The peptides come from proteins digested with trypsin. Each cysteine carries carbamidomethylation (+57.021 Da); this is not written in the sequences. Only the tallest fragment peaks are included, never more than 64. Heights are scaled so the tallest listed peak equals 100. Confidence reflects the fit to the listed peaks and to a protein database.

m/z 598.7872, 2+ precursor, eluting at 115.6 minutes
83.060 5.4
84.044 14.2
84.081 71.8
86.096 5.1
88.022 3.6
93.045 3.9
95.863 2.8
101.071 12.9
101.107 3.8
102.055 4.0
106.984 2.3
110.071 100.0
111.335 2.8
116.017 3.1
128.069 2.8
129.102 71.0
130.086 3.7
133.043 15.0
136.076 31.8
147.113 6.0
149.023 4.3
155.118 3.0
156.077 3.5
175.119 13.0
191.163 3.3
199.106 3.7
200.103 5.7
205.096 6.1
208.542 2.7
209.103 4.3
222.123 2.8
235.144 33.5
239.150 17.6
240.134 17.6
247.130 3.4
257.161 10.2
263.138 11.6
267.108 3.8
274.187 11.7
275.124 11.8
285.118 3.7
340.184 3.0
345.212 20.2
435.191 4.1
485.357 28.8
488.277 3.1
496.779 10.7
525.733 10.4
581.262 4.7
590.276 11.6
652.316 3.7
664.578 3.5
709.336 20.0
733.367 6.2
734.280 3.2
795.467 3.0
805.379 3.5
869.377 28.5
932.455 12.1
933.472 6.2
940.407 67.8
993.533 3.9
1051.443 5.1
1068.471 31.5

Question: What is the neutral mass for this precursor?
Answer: Computed: 1195.560 Da. Method: (m/z − 1.00728) × 2.

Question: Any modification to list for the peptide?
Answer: No, there is none to report.

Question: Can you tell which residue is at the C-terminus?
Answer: Arginine, i.e. R.

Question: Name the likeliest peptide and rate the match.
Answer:
  KQACGGCFIR (prob. 99%)

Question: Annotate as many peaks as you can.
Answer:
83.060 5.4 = ?
84.044 14.2 = imm Q-17
84.081 71.8 = imm K-17
86.096 5.1 = imm L/I
88.022 3.6 = ?
93.045 3.9 = ?
95.863 2.8 = ?
101.071 12.9 = imm Q
101.107 3.8 = a(1)
102.055 4.0 = ?
106.984 2.3 = ?
110.071 100.0 = ?
111.335 2.8 = ?
116.017 3.1 = ?
128.069 2.8 = ?
129.102 71.0 = ?
130.086 3.7 = ?
133.043 15.0 = imm C(cam)
136.076 31.8 = ?
147.113 6.0 = ?
149.023 4.3 = ?
155.118 3.0 = ?
156.077 3.5 = ?
175.119 13.0 = y(1)
191.163 3.3 = ?
199.106 3.7 = ?
200.103 5.7 = ?
205.096 6.1 = ?
208.542 2.7 = ?
209.103 4.3 = ?
222.123 2.8 = ?
235.144 33.5 = ?
239.150 17.6 = b(2)-18
240.134 17.6 = b(2)-17
247.130 3.4 = ?
257.161 10.2 = b(2)
263.138 11.6 = ?
267.108 3.8 = ?
274.187 11.7 = ?
275.124 11.8 = ?
285.118 3.7 = ?
340.184 3.0 = ?
345.212 20.2 = ?
435.191 4.1 = y(7)(2+)
485.357 28.8 = ?
488.277 3.1 = ?
496.779 10.7 = ?
525.733 10.4 = ?
581.262 4.7 = ?
590.276 11.6 = p-17(2+)
652.316 3.7 = y(5)
664.578 3.5 = ?
709.336 20.0 = y(6)
733.367 6.2 = ?
734.280 3.2 = ?
795.467 3.0 = ?
805.379 3.5 = ?
869.377 28.5 = y(7)
932.455 12.1 = ?
933.472 6.2 = ?
940.407 67.8 = y(8)
993.533 3.9 = ?
1051.443 5.1 = y(9)-17
1068.471 31.5 = y(9)

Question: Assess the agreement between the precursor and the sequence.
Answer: Compared with the calculated m/z (598.7868), the error amounts to +0.7 ppm.